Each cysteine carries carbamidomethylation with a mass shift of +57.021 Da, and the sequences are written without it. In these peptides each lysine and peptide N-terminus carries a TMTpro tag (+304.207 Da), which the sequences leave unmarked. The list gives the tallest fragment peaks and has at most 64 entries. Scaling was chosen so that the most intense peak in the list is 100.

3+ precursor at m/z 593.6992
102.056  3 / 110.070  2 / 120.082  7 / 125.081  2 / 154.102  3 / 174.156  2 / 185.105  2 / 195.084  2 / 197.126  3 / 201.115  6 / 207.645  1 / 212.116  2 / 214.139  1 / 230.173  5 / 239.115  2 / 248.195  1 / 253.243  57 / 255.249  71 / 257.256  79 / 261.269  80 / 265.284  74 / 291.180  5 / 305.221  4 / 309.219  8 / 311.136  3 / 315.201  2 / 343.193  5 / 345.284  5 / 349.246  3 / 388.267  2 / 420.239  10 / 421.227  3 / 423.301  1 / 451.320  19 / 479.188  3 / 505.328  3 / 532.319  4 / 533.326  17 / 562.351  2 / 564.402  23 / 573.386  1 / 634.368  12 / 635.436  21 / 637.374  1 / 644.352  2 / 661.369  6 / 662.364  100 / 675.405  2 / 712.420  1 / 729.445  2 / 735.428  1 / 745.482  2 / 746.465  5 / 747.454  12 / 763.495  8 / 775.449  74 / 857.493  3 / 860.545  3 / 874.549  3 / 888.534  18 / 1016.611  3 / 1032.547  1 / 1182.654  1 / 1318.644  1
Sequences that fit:
1. DLELLQQALK	confident, 99%
Modified residues: only the fixed ones
Monoisotopic mass: 1778.0799 Da
Matched intensity: 41%
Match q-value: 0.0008
Neutral mass: 1778.076 Da
Order not fixed by the main ion series: none
What each peak is: 102.06: Imm-E; 420.24: b1; 451.32: y1; 505.33: a2; 533.33: b2; 564.40: y2; 634.37: a3; 635.44: y3; 644.35: b3-H2O; 662.36: b3; 745.48: y4-H2O; 746.47: y4-NH3; 747.45: a4; 763.50: y4; 775.45: b4; 888.53: b5

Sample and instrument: Sampled organism(s): Cricetulus griseus. The protease here was trypsin. The experiment used timsTOF Pro as its mass spectrometer.